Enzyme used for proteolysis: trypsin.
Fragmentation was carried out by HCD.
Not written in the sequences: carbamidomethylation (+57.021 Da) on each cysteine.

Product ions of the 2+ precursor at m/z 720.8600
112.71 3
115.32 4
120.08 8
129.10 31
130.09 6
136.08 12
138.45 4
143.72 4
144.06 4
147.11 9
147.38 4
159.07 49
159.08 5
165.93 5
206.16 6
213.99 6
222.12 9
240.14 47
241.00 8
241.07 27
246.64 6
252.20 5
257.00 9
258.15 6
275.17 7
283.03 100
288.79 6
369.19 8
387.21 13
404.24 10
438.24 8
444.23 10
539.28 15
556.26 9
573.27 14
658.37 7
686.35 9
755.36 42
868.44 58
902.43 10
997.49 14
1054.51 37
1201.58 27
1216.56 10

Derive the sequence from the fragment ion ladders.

The precursor at m/z 720.8600 with charge 2+ has a neutral mass of 1439.705 Da.

For the y series, read from the C-terminus and start from water plus a proton (19.018):
y1 147.11: +128.09 = K
y2 275.17: +128.06 = Q
y3 438.24: +163.07 = Y
y4 539.28: +101.04 = T
y6 755.36: +216.08 = perhaps D + T, or E + S (order unknown)
y7 868.44: +113.08 = L/I
y8 997.49: +129.05 = E
y9 1054.51: +57.02 = G
y10 1201.58: +147.07 = F
From the end of the y ladder to the whole peptide (MH+): 239.13 = an unresolved gap

Take a proton (1.007) as the start and read the b series from the N-terminus:
b 240.14: +239.13 = an unresolved gap
b 387.21: +147.07 = F
b 444.23: +57.02 = G
b 573.27: +129.04 = E
b 686.35: +113.08 = L/I
b 902.43: +216.08 = perhaps D + T, or E + S (order unknown)

That gives {239.13}FGEL{216.08}TYQK; these steps do not settle the rest. L stands for leucine or isoleucine, which have the same mass.

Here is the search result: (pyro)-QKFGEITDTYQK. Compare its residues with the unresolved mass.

- (pyro)-QK: calculated 239.127, observed 239.13
- TD: calculated 216.075, observed 216.08
Total: 1439.693 Da calculated, 1439.705 Da from the precursor.

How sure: 0.90
Peak annotations: 868.44 = y_7, 240.14 = b_2, 755.36 = y_6, 1054.51 = y_9, 129.10 = y_1-H2O, 1201.58 = y_10, 539.28 = y_4, 573.27 = b_5, 997.49 = y_8, 387.21 = b_3, 136.08 = imm Y, 444.23 = b_4, 902.43 = b_8, 686.35 = b_6, 222.12 = b_2-H2O, 147.11 = y_1, 438.24 = y_3, 120.08 = imm F, 369.19 = b_3-H2O, 275.17 = y_2, 130.09 = y_1-NH3, 258.15 = y_2-NH3